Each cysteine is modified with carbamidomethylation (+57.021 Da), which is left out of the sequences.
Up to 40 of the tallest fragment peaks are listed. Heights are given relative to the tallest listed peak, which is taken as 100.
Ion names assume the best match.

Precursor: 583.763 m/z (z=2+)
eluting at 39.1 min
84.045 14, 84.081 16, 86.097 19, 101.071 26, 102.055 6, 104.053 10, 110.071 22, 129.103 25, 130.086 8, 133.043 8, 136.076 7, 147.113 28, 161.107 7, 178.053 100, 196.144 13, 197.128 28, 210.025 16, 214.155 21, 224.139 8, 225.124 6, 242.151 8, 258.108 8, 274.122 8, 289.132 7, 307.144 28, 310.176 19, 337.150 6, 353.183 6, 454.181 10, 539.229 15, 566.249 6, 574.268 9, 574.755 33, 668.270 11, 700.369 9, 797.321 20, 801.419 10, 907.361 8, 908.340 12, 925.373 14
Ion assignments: Imm-E-H2O at 84.045, Imm-K-NH3 at 84.081, Imm-L/I at 86.097, a1 at 101.071, Imm-E at 102.055, Imm-M at 104.053, y1-H2O at 129.103, y1-NH3 at 130.086, Imm-C(cam) at 133.043, y1 at 147.113, a2 at 214.155, b2-H2O at 224.139, b2-NH3 at 225.124, b2 at 242.151, internal QE at 258.108, y2-H2O at 289.132, y2 at 307.144, b3-NH3 at 353.183, y7-H2O 2+ at 454.181, y4 at 539.229, precursor-H2O 2+ at 574.755, y5 at 668.270, y6 at 797.321, y7-H2O at 907.361, y7-NH3 at 908.340, y7 at 925.373
Peptide matches:
* QLQEETMCK (99%)
Modified residues: only the fixed ones
Elemental formula: C46H79N13O18S2
Matched intensity: 59%
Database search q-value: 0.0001
Residues whose order the peaks leave open: Q1-L2, T6-M7

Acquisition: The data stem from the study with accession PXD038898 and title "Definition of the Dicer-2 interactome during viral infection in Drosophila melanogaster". The sample was obtained from Drosophila melanogaster. Experimental condition: material: whole adult flies; extract: anti-GFP immunoprecipitate. Peptides were produced with trypsin as the protease. Instrument | Q Exactive.